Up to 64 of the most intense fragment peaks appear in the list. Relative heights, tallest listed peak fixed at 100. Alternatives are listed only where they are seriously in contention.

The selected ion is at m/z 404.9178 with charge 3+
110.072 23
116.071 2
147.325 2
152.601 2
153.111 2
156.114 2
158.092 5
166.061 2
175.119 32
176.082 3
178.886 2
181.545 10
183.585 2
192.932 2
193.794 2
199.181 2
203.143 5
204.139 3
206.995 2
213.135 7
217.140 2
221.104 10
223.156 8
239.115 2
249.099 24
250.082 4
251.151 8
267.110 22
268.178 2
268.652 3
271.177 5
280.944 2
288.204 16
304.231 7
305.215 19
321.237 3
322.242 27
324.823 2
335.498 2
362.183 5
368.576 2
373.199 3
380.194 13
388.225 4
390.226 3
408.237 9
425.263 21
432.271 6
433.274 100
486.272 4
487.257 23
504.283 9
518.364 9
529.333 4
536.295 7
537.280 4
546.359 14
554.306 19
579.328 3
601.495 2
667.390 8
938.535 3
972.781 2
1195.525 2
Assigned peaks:
m/z 175.119: y1 +R
m/z 288.204: y2 +L
m/z 425.263: y3 +H
m/z 213.135: y3 2+
m/z 554.306: y4 +E
m/z 667.390: y5 +I
m/z 433.274: b1 +[TMTpro]-Q
m/z 546.359: b2 +L
m/z 158.092: y1-NH3
m/z 271.177: y2-NH3
m/z 408.237: y3-NH3
m/z 536.295: y4-H2O
m/z 537.280: y4-NH3
m/z 268.652: y4-H2O 2+
m/z 529.333: b2-NH3
m/z 518.364: a2
m/z 223.156: internal-HL-CO
m/z 239.115: internal-EH-CO
m/z 249.099: internal-EH-H2O
m/z 251.151: internal-HL
m/z 267.110: internal-EH
m/z 362.183: internal-IEH-H2O
m/z 380.194: internal-IEH
m/z 110.072: immonium H
m/z 305.215: whole tag
Best hit: [TMTpro]-QLIEHLR (confident, 99%)
Error: +0.4 ppm; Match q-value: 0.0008; Protein's organism: Mus musculus; Observed mass: 1211.732 Da; Stretches of unproven order: none

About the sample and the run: The specimen is from Mus musculus. Conditions of this sample: strain: Ts65Dn x B6C3F1 offspring; material: cerebral cortex synaptic fraction; extract: Triton-insoluble synaptic fraction. Digested with trypsin. Which instrument? Orbitrap Fusion.